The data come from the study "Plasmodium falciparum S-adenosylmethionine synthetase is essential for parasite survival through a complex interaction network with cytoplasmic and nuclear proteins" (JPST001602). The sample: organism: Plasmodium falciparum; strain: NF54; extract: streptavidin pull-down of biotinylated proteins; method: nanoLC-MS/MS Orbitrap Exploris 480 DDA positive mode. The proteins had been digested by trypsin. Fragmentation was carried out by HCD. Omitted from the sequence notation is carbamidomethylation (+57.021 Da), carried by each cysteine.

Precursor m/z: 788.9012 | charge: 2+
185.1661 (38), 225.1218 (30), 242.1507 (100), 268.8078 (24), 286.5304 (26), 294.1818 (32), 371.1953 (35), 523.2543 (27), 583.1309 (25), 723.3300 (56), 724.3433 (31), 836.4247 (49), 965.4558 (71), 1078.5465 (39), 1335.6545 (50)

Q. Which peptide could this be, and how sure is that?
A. LQEQLELAENDFK, 99%

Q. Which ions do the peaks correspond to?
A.
* 225.1218 = b(2)-NH3
* 242.1507 = b(2)
* 294.1818 = y(2)
* 371.1953 = b(3)
* 523.2543 = y(4)
* 723.3300 = y(6)
* 724.3433 = b(6)-NH3
* 836.4247 = y(7)
* 965.4558 = y(8)
* 1078.5465 = y(9)
* 1335.6545 = y(11)

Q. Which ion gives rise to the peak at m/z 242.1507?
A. The ion b(2) gives the peak at m/z 242.1507; it corresponds to the first 2 residues (LQ), charge 1+.

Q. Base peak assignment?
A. What appears at m/z 242.1507 is b(2), namely the first 2 residues (LQ), charge 1+.

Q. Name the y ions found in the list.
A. y2, y4, y6, y7, y8, y9 and y11.